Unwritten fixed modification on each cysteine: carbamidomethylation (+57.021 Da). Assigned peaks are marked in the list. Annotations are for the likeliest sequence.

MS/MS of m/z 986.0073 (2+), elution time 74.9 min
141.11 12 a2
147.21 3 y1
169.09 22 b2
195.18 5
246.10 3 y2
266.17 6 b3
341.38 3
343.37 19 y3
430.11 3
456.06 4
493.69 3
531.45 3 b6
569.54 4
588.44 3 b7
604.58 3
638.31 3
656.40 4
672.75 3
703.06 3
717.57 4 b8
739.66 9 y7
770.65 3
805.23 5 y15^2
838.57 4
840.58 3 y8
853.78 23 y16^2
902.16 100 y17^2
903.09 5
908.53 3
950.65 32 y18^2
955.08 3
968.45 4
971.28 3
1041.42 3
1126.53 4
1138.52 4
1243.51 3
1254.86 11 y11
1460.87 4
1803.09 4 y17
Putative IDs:
* APPPPAGEPWMTPEGIPVK (99%)
Elemental formula: C92H139N21O25S
Precursor error: +1.5 ppm
Share of listed intensity explained: 77%
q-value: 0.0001
Observed mass: 1970.000 Da

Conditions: Origin (species): Methylorubrum extorquens PA1. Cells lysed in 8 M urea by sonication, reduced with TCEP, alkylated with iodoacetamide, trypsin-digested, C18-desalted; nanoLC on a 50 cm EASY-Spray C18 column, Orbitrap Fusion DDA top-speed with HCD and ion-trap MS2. Sample conditions: strain: PA1; material: bacterial cells. Digestion: trypsin. Peptides were fragmented with HCD and the spectra were recorded on Orbitrap Fusion. Expect fragment mass errors of up to 0.5 m/z.